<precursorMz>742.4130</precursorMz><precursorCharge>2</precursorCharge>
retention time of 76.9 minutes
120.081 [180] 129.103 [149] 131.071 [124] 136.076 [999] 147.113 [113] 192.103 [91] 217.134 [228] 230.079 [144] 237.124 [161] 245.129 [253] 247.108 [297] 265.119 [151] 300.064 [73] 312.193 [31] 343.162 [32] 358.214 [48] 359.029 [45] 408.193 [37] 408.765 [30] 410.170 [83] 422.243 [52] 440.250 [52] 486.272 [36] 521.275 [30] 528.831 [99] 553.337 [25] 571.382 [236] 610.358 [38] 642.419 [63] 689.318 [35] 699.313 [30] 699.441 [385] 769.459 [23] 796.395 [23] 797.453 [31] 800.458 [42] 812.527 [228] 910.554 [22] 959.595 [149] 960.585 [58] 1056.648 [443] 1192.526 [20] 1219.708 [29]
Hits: {"YTYPFIGAPTIIK": "99%"}
Modifications: none; Chemical formula: C74H110N14O18; Monoisotopic mass: 1482.8123 Da; Cleavages seen: 8 of 12; Protein match: Ubiquitin-like protein, putative (PF3D7_0922100, Q8I2T2); Location: 582-594
Fragment ions: 120.08 (imm F), 129.10 (y1-H2O), 136.08 (imm Y), 147.11 (y1), 217.13 (internal PF-CO), 237.12 (a2), 245.13 (internal PF), 247.11 (b2-H2O), 265.12 (b2), 312.19 (internal PTI), 358.21 (internal PFI), 408.19 (internal YPF), 410.17 (b3-H2O), 486.27 (internal PFIGA), 521.28 (internal YPFI), 528.83 (y10²⁺), 571.38 (y5), 610.36 (y11²⁺), 642.42 (y6), 699.44 (y7), 812.53 (y8), 959.60 (y9), 1056.65 (y10), 1219.71 (y11)

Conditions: Sample species: Plasmodium falciparum 3D7. Conditions of this sample: strain: 3D7. The proteins were cleaved with trypsin. Fragment spectra were generated by HCD and measured on Q Exactive HF-X.